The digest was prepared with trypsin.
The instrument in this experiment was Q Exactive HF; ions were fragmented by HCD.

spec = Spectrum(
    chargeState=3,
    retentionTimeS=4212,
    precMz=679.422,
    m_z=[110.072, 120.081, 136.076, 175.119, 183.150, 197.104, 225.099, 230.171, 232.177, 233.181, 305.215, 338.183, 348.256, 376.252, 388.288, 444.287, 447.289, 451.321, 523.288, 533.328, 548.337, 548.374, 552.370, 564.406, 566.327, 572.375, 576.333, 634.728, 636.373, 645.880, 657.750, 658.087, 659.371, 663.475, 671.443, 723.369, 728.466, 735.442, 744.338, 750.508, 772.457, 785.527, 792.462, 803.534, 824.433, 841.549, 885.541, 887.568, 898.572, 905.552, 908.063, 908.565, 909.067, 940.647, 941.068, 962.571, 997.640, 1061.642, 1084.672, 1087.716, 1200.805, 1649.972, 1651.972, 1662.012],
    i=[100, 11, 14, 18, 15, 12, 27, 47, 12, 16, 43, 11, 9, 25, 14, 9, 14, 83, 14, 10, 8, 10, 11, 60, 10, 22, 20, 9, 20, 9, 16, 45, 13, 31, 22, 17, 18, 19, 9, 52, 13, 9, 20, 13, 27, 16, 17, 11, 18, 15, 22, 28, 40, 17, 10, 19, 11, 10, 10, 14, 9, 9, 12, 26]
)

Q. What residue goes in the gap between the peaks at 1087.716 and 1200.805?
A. It works out to 113.089, which fits leucine or isoleucine (L/I) (residue mass 113.084).

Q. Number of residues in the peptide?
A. It has 10 residues.

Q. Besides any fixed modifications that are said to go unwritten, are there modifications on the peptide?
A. Yes: a TMTpro tag on the N-terminus, oxidation on M4, a TMTpro tag on K9 and a TMTpro tag on K10.

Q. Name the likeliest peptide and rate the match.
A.
- (tmtpro)-AAEM(ox)LLFGK(tmtpro)K(tmtpro) [98%]

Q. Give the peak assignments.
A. F immonium (120.081), intact tag (305.215), a1 (348.256), b1 (376.252), b2 (447.289), y1 (451.321), a3 (548.337), b3 (576.333), p-CH4SO^3+ (658.087), b4-CH4SO (659.371), b4 (723.369), b5-CH4SO (772.457), b6-CH4SO (885.541), y3 (940.647), y4 (1087.716), y5 (1200.805)
Another precursor seems to contribute: (tmtpro)-M(ox)ALVGLGVSHSVLK(tmtpro)/3 at m/z 679.08, with b2 (523.288), y2 (564.406), b3 (636.373), y3 (663.475), b4 (735.442), y4 (750.508), b5 (792.462), y5 (887.568), b6 (905.552), b7 (962.571), b8 (1061.642)